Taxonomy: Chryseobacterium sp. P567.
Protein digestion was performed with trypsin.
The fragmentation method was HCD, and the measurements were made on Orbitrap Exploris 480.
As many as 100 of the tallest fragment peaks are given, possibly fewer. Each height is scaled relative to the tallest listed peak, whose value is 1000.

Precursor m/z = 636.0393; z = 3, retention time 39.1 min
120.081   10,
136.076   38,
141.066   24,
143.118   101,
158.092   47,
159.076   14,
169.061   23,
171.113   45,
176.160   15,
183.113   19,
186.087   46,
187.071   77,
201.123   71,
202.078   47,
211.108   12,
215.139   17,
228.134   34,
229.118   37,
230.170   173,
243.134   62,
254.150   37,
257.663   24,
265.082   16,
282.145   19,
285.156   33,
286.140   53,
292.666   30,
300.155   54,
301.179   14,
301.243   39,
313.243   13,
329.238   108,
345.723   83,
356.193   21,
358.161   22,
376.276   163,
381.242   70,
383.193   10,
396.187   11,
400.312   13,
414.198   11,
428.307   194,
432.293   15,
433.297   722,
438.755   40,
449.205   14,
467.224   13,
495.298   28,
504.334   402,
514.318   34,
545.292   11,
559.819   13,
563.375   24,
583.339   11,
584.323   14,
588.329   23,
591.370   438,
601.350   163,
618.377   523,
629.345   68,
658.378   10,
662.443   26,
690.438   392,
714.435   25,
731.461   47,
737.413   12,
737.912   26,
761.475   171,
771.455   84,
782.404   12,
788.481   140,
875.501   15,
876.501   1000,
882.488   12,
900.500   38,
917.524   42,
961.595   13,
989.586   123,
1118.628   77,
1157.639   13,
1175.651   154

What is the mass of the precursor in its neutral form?
Subtract 1.00728 from the m/z and multiply the result by 3: 1905.096 Da.

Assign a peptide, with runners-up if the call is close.
[TMT6plex]-VVYVADLEGLNAGK[TMT6plex]
Match confidence: near certain

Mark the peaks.
376.276 -> y1, 433.297 -> y2, 504.334 -> y3, 618.377 -> y4, 731.461 -> y5, 788.481 -> y6, 917.524 -> y7, 658.378 -> y11 2+, 329.238 -> b1, 428.307 -> b2, 591.370 -> b3, 690.438 -> b4, 761.475 -> b5, 876.501 -> b6, 989.586 -> b7, 1118.628 -> b8, 1175.651 -> b9, 601.350 -> y4-NH3, 301.179 -> y4-NH3 2+, 714.435 -> y5-NH3, 771.455 -> y6-NH3, 900.500 -> y7-NH3, 1157.639 -> b9-H2O, 301.243 -> a1, 400.312 -> a2, 563.375 -> a3, 662.443 -> a4, 961.595 -> a7, 143.118 -> VA-CO internal, 158.092 -> NA-CO internal, 159.076 -> AD-CO internal, 171.113 -> VA internal, 186.087 -> NA internal, 187.071 -> AD internal, 201.123 -> DL-CO internal, 215.139 -> LE-CO internal, 228.134 -> LN internal, 229.118 -> DL internal, 243.134 -> LE internal, 285.156 -> GLN internal, 286.140 -> VAD internal, 300.155 -> ADL internal, 356.193 -> GLNA internal, 358.161 -> DLE internal, 414.198 -> EGLN internal, 449.205 -> YVAD internal, 136.076 -> imm Y, 230.170 -> cleaved tag

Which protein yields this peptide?
Large ribosomal subunit protein uL10 (rplJ, A0AAJ1R3V7, Chryseobacterium gambrini), residues 22 to 35 (not unique: other genes encoding it, 1).